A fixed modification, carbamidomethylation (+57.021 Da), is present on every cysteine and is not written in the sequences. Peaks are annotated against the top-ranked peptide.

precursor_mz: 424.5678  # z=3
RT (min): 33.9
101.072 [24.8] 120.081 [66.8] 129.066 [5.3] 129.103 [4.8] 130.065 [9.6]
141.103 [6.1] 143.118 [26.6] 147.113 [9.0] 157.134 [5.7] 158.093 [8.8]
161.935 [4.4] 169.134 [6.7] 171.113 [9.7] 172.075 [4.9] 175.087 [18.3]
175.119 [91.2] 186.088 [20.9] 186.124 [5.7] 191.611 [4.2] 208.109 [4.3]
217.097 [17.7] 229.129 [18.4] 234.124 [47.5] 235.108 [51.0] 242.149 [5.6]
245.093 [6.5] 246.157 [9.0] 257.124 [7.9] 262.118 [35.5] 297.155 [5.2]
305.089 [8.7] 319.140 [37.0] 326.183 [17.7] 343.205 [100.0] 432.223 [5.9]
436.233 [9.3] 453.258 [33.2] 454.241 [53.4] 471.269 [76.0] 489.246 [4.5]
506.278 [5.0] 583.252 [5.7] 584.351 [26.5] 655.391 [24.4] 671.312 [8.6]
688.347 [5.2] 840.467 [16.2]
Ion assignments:
y3 343.205
y1 175.119
y4 471.269
Imm-F 120.081
y4-NH3 454.241
a2 234.124
b3 319.140
b2 262.118
y4-H2O 453.258
int. GI-CO 143.118
y5 584.351
Imm-Q 101.072
y6 655.391
int. GQ 186.088
y2-NH3 229.129
y3-NH3 326.183
y8 840.467
int. GI 171.113
y2 246.157
y1-NH3 158.093
b7-NH3 671.312
int. GQA 257.124
b2-NH3 245.093
b4 432.223
int. IQ 242.149
b7 688.347
int. QPA 297.155
b5 489.246
Peptide: NFGIGQAIQPAR (near certain, 99%)
Elemental formula: C56H90N18O16; Monoisotopic mass: 1270.6782 Da; Share of listed intensity explained: 81%; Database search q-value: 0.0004; Species: Sordaria macrospora; Precursor neutral mass: 1270.682 Da

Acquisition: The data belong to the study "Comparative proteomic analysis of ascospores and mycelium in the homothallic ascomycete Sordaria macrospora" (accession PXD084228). Sample origin: Sordaria macrospora. Sample conditions: genotype: wild type; medium: SWG medium. Digestion: trypsin. Fragmentation: HCD; instrument: Q Exactive HF.